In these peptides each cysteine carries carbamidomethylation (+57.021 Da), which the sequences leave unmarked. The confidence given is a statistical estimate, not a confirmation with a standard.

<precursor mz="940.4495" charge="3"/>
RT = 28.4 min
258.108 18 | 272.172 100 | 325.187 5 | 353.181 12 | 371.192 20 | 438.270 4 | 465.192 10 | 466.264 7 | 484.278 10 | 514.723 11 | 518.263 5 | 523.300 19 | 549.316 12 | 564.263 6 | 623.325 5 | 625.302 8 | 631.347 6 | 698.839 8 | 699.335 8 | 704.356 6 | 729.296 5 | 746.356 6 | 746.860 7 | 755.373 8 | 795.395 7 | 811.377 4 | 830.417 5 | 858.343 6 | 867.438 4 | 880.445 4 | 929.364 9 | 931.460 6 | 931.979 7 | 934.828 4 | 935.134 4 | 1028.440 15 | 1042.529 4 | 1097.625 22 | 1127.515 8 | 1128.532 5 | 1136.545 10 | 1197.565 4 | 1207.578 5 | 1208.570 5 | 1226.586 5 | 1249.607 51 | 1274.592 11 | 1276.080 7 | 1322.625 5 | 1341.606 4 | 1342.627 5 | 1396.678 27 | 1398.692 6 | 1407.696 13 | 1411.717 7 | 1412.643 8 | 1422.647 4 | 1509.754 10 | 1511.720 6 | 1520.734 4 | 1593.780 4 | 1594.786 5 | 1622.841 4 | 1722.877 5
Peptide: YGHDNAAEAVVVDAPLDTTWAHVDPR - high, 90%
Mods: none
Molecular formula: C124H183N35O41
Error: -1.6 ppm
Explained intensity: 44%
Backbone bonds with an ion: 12 of 25
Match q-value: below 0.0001
Source protein: Methyltransferase type 12 domain-containing protein (MXAN_4620, Q1D3I5)
Protein positions: 379-404
Organism: Myxococcus xanthus
Measured neutral mass: 2818.327 Da
Marked peaks: 272.17: y2+; 371.19: int. AEAV; 1028.44: b10+; 1407.70: y12+; 514.72: b10++; 1274.59: b24++; 465.19: b9++; 929.36: b9+; 1127.52: b11+; 1412.64: b14+; 746.86: b15-H2O++ isotope; 746.36: b15-H2O++; 704.36: y12++; 564.26: b11++; 858.34: b8+; 729.30: b7+; 1208.57: b12-H2O+; 1594.79: y14+ isotope; 1226.59: b12+; 623.33: y5+; 1593.78: y14+; 880.45: y7+; 1341.61: b13+; 1197.57: y10+

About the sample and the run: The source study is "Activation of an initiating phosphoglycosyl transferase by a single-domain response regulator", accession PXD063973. Organism(s): Myxococcus xanthus DK 1622. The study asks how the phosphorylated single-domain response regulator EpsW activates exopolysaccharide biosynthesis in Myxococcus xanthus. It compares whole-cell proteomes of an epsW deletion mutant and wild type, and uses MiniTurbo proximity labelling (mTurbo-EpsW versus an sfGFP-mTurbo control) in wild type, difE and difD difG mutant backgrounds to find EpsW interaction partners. Sample conditions: strain: DK1622 background; material: cells. Peptides were generated by digestion with trypsin. Spectra from Orbitrap Exploris 480, fragmentation method HCD.